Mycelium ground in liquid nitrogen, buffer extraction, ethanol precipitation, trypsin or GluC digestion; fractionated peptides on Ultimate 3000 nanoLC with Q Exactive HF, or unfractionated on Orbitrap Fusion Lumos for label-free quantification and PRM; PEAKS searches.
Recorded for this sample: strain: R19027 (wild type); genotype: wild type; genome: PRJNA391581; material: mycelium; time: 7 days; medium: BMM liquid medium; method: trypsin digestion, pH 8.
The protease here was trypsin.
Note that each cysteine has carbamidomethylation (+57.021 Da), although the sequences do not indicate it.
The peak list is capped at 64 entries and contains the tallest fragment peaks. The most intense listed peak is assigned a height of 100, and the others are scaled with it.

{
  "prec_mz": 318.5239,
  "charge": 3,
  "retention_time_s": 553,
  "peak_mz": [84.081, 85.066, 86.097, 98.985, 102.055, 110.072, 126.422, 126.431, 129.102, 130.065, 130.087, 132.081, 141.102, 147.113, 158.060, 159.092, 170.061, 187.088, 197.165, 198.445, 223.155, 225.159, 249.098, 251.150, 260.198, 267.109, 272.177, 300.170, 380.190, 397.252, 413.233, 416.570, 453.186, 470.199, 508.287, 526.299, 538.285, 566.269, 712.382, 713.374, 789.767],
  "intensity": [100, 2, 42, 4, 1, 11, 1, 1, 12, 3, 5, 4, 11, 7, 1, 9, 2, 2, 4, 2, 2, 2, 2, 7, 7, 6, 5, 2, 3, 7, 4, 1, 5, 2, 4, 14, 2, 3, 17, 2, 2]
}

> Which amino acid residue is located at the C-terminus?
Lysine, K.

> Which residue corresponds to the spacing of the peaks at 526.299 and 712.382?
The spacing of 186.083 matches tryptophan (W), whose residue mass is 186.079.

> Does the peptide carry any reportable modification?
No modifications to list.

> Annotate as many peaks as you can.
147.113 y1 +K
260.198 y2 +I
397.252 y3 +H
526.299 y4 +E
712.382 y5 +W
413.233 y6(2+) +L
129.102 y1-H2O
130.087 y1-NH3
508.287 y4-H2O
225.159 b2-NH3
223.155 int(HI-CO)
249.098 int(EH-H2O)
251.150 int(HI)
267.109 int(EH)
272.177 int(LW-CO)
300.170 int(LW)
380.190 int(EHI)
453.186 int(WEH)
566.269 int(LWEH)
84.081 immonium K-NH3
86.097 immonium L/I
102.055 immonium E
110.072 immonium H
159.092 immonium W

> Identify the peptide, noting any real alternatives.
KLWEHIK
P(correct): 0.99
Close rivals: none

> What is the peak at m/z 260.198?
The ion y2 accounts for m/z 260.198: the last 2 residues (IK), charge 1+.

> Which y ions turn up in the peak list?
y1, y2, y3, y4, y5 and y6.

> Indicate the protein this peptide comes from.
DM2 domain-containing protein (SMACR_03646, A0A8S9A098), residues 213 to 219.